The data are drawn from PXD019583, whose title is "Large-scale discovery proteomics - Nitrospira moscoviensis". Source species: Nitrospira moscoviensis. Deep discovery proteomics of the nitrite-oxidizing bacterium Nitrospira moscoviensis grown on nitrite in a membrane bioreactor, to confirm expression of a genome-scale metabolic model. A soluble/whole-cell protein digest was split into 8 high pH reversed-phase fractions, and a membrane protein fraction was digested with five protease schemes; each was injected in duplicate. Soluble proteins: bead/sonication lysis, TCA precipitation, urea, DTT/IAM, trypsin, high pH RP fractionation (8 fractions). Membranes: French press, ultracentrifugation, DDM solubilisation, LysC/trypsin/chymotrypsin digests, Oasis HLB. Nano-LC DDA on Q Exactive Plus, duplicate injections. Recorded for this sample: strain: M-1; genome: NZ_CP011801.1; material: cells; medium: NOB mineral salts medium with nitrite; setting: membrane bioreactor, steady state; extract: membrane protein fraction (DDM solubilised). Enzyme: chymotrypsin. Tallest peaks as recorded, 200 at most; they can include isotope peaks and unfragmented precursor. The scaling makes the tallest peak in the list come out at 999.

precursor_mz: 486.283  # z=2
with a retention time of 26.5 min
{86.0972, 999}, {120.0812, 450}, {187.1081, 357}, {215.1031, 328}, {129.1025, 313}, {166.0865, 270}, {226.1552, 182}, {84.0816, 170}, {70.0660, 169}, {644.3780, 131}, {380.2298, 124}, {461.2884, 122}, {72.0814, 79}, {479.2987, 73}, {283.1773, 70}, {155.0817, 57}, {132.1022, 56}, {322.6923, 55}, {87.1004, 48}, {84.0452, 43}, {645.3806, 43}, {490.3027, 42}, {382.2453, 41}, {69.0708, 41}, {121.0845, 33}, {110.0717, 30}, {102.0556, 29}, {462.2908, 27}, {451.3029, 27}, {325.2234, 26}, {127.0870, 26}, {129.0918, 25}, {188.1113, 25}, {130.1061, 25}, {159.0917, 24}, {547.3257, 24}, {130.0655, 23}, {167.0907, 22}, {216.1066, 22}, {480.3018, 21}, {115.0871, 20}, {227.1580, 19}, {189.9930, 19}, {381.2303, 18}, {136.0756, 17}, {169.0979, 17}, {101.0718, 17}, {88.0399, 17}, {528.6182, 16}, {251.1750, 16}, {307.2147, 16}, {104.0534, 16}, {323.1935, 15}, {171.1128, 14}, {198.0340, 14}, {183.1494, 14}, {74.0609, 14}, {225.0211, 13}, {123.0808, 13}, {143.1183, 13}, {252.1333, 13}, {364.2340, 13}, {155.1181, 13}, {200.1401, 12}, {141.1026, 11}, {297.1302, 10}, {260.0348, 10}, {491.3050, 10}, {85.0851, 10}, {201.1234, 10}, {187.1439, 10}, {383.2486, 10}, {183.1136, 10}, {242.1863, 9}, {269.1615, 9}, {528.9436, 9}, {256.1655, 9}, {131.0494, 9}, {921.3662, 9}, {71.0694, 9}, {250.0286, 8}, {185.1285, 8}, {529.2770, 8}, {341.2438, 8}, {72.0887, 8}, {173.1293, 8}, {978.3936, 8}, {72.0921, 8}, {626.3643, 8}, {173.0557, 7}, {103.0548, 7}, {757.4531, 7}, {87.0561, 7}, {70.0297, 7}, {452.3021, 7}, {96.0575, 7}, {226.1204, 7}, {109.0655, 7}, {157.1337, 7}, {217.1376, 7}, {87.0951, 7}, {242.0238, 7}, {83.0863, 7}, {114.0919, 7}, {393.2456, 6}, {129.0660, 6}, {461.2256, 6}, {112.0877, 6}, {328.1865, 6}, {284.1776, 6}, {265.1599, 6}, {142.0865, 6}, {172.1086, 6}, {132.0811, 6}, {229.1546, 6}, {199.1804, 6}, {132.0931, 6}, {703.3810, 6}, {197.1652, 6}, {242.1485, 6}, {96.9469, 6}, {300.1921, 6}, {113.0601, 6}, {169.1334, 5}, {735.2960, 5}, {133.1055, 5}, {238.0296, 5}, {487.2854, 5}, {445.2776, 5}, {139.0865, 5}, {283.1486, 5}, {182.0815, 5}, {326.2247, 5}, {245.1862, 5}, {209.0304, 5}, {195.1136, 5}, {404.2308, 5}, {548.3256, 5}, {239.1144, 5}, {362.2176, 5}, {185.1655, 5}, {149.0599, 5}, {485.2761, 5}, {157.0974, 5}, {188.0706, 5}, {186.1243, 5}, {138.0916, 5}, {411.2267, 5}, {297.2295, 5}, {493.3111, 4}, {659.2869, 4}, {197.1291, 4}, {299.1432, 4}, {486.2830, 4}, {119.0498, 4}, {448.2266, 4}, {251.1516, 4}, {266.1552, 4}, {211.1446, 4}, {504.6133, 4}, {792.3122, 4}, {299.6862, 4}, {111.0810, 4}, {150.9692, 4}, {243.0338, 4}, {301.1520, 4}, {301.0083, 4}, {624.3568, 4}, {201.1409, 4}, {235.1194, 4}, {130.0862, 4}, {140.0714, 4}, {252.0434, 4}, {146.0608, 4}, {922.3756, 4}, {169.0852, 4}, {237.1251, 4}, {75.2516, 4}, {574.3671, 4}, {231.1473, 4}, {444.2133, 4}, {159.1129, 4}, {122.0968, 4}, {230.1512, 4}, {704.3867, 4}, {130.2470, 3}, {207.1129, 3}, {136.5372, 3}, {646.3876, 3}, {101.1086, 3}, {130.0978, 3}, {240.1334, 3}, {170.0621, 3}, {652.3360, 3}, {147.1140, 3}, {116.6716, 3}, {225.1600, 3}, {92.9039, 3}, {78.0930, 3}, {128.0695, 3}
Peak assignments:
y1: 166.09
y4: 490.30
y5: 547.33
y6: 644.38
y6^2: 322.69
b2: 215.10
b3: 328.19
a1: 88.04
a2: 187.11
a3: 300.19
parent^2: 486.28
internal-PG-CO: 127.09
internal-PG: 155.08
internal-IP-CO: 183.15
internal-IP: 211.14
internal-PK: 226.16
internal-PGP: 252.13
internal-GPK: 283.18
internal-PKV: 325.22
internal-PGPK: 380.23
internal-GPKV: 382.25
internal-PGPKV: 479.30
immonium P: 70.07
immonium V: 72.08
immonium K-NH3: 84.08
immonium L/I: 86.10
immonium K: 101.11
immonium F: 120.08
immonium P iso1: 71.07
immonium K-NH3 iso1: 85.09
immonium L/I iso1: 87.10
immonium F iso1: 121.08
y1 iso1: 167.09
a2 iso1: 188.11
b2 iso1: 216.11
internal-PK iso1: 227.16
internal-GPK iso1: 284.18
y6^2 iso1: 323.19
internal-PKV iso1: 326.22
internal-PGPK iso1: 381.23
internal-GPKV iso1: 383.25
internal-PGPKV iso1: 480.30
y4 iso1: 491.31
y5 iso1: 548.33
y6 iso1: 645.38
y6 iso2: 646.39
Potential peptides: {"DVIPGPKVF": "99%"}
Calculated monoisotopic mass: 970.5488 Da
Share of listed intensity explained: 70%
Neutral mass: 970.551 Da